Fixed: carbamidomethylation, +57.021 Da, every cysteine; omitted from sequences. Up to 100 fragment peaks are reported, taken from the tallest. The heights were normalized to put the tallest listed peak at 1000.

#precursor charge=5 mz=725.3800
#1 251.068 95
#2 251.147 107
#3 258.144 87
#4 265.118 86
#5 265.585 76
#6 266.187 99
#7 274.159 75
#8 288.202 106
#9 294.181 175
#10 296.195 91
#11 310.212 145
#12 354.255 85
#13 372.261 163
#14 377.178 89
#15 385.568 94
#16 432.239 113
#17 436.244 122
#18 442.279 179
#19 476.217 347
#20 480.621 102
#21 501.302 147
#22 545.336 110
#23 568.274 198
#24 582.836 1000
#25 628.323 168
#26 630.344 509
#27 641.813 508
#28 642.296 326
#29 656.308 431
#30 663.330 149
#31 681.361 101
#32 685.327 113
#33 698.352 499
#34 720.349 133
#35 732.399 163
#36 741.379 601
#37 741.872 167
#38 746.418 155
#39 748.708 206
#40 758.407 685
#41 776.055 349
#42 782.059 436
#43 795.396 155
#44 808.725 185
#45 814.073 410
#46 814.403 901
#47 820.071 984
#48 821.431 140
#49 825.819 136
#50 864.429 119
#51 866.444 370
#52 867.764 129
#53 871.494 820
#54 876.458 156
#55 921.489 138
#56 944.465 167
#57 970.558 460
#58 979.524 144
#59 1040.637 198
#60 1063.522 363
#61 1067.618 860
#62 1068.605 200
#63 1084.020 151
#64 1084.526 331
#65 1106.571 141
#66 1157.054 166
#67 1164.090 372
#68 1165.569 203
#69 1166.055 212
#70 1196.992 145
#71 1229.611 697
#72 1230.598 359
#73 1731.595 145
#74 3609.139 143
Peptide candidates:
* KYEGGRELSDFISYLQREATNPPVIQEEKPK via the M+1 peak, 90%
Modifications: none; Elemental formula: C161H253N43O52; Share of listed intensity explained: 54%; Neutral mass: 3621.864 Da (M+1 peak)
What each peak is: 372.261 y(3) +KPK, 501.302 y(4) +E, 630.344 y(5) +E, 758.407 y(6) +Q, 871.494 y(7) +I, 436.244 y(7)^2, 970.558 y(8) +V, 1067.618 y(9) +P, 582.836 y(10)^2 +P, 568.274 b(10)^2, 641.813 b(11)^2 +F, 698.352 b(12)^2 +I, 741.872 b(13)^2 +S, 782.059 b(20)^3, 1229.611 b(21)^2 +N, 820.071 b(21)^3, 741.379 y(6)-NH3, 274.159 b(2)-H2O, 814.403 b(14)-H2O^2, 1164.090 b(20)-NH3^2, 258.144 internal-EK, 294.181 internal-PPV, 310.212 internal-PVI

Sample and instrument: Source organism: Homo sapiens. Experimental condition: material: colon mucosa biopsy (sigmoid); clinical group: ulcerative colitis (non-inflamed tissue); method: nanoLC C18, Q Exactive Plus, positive DDA, label-free. Protein digestion was performed with trypsin. Peptides were fragmented with HCD.